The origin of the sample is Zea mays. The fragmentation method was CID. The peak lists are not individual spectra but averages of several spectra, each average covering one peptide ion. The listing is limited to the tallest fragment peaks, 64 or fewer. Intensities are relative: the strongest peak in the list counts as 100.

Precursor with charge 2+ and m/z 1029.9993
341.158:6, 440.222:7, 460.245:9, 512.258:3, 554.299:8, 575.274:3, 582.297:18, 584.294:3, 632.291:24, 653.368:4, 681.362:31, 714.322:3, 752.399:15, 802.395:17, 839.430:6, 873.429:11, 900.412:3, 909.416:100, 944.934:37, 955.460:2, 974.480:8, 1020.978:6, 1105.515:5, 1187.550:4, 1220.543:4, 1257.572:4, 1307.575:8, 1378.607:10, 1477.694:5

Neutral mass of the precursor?
2057.984 Da, calculated as (m/z − 1.00728) × 2.

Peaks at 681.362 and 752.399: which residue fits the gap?
A residue mass of 71.037, that of alanine (A), matches the observed gap of 71.037.

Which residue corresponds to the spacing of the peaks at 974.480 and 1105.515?
Taking the difference yields 131.035, in agreement with methionine (M), residue mass 131.040.

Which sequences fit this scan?
AVAPGWVASDMTAGLGDGVER (almost certain, 99%)

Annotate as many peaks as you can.
y4 = 460.25 | y5 = 575.27 | y6 = 632.29 | y8 = 802.40 | y9 = 873.43 | y10 = 974.48 | y11 = 1105.52 | y12 = 1220.54 | y13 = 1307.58 | y14 = 1378.61 | y18++ = 909.42 | y19++ = 944.93 | b6 = 582.30 | b7 = 681.36 | b8 = 752.40 | b9 = 839.43 | b13 = 1257.57 | y18-H2O++ = 900.41 | a6 = 554.30 | a7 = 653.37 | parent-H2O++ = 1020.98 | PGW internal = 341.16 | PGWV internal = 440.22

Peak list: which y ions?
y4, y5, y6, y8, y9, y10, y11, y12, y13, y14, y18 and y19.

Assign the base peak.
m/z 909.416 is due to y18++, that is, the last 18 residues (PGWVASDMTAGLGDGVER), charge 2+.

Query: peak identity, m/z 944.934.
The peak at m/z 944.934 belongs to y19++, i.e. the last 19 residues (APGWVASDMTAGLGDGVER), charge 2+.

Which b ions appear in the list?
b6, b7, b8, b9 and b13.